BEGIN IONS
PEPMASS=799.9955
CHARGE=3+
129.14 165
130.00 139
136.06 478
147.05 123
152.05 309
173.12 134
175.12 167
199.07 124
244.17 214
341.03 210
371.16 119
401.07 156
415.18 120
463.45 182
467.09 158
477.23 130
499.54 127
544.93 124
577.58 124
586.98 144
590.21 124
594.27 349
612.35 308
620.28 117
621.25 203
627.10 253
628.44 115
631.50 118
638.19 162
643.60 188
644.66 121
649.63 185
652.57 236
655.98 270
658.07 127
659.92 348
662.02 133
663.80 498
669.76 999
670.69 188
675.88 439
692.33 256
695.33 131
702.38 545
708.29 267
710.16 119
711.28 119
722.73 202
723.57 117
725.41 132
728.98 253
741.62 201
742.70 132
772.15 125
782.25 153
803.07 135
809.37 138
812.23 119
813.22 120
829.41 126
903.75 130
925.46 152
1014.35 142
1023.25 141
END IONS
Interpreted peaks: 129.14 -> a1 or y1-H2O, 136.06 -> immonium Y, 147.05 -> y1, 244.17 -> y2, 341.03 -> y3, 544.93 -> y9-H3PO4 2+, 612.35 -> y5, 692.33 -> b5-H2O or y11-H2O 2+, 710.16 -> b5, 772.15 -> b12 2+, 809.37 -> b6, 829.41 -> b13 2+, 925.46 -> y8-H3PO4, 1023.25 -> y8
Top hit: RWS(ph)AEVTSNTYS(ph)DEDRPPK
Probability correct: 0.80
Close rivals: RWSAEVTS(ph)NTYS(ph)DEDRPPK (0.05)
Observed mass: 2396.965 Da

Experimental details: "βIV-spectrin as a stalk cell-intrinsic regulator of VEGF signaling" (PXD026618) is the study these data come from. Sample origin: Mus musculus. Measured on Orbitrap Fusion Lumos. The fragment scans are low resolution (about ±0.5 m/z).